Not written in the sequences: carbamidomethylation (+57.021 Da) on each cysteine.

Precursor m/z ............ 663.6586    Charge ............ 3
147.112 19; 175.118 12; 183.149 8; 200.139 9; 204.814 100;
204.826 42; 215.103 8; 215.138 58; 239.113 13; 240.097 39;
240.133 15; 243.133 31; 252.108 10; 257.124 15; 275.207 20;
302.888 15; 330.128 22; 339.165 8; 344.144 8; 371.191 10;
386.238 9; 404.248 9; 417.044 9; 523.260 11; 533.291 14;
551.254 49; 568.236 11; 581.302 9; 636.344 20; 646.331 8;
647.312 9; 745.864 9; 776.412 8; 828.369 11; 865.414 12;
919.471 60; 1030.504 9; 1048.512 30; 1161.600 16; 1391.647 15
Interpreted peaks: 147.112 [y1 +K] | 275.207 [y2 +K] | 404.248 [y3 +E] | 533.291 [y4 +Q[Deamidated]] | 919.471 [y8] | 1048.512 [y9 +E] | 1161.600 [y10 +L] | 581.302 [y10++] | 1391.647 [y12 +DD] | 745.864 [y13++ +V] | 243.133 [b2 +LE] | 371.191 [b3 +Q] | 828.369 [b7] | 386.238 [y3-H2O] | 1030.504 [y9-H2O] | 865.414 [y15-NH3++] | 215.138 [a2] | 215.103 [int. VD] | 257.124 [int. QQ] | 330.128 [int. VDD] | 344.144 [int. DDL]
Plausible peptides:
1) LEQQVDDLEGSLEQ[Deamidated]EKK 99%
Molecular formula: C83H137N21O35
Calculated mass: 1987.9586 Da
Precursor error: -2.3 ppm
Backbone bonds with an ion: 11 of 16
Measured neutral mass: 1987.954 Da

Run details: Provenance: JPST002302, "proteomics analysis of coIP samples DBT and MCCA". The sample was sourced from Mus musculus. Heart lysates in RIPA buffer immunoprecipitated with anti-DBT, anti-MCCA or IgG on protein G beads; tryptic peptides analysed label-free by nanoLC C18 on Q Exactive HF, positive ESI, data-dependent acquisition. Sample conditions: treatment: anti-DBT antibody pull-down. The sample was digested using trypsin. Method used for fragmentation: HCD.